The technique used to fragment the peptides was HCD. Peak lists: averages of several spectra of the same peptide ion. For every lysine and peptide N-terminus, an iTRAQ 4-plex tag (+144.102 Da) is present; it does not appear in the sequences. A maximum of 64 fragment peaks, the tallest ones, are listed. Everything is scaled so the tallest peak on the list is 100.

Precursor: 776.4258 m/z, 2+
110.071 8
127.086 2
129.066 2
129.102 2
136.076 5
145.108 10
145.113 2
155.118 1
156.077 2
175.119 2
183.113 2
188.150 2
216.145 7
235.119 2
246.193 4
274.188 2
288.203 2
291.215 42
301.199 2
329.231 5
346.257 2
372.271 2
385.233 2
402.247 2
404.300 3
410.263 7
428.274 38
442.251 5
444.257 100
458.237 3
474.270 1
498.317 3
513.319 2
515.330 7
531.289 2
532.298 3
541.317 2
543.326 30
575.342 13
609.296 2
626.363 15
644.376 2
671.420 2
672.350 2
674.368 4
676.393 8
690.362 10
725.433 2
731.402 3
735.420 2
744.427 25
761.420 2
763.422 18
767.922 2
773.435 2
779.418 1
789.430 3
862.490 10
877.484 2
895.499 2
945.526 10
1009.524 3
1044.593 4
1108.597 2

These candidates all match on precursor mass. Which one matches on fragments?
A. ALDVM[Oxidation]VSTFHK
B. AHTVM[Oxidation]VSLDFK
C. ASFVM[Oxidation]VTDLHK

Final answer: A, ALDVM[Oxidation]VSTFHK. The matched b and y ions number 14 for A, 2 for B and 3 for C.

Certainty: confident, 99%
Fragment annotation: {"y1": 291.215, "y2": 428.274, "y3": 575.342, "y4": 676.393, "y5": 763.422, "y6": 862.490, "y7": 1009.524, "y8": 1108.597, "b1": 216.145, "b2": 329.231, "b3": 444.257, "b4": 543.326, "b5": 690.362, "b6": 789.430, "y1-NH3": 274.188, "y2-H2O": 410.263, "y7-CH4SO": 945.526, "y8-CH4SO": 1044.593, "b5-CH4SO": 626.363, "b5-H2O": 672.350, "b6-CH4SO": 725.433, "a1": 188.150, "a4": 515.330, "p-CH4SO++": 744.427, "imm(H)": 110.071, "whole tag": 145.108}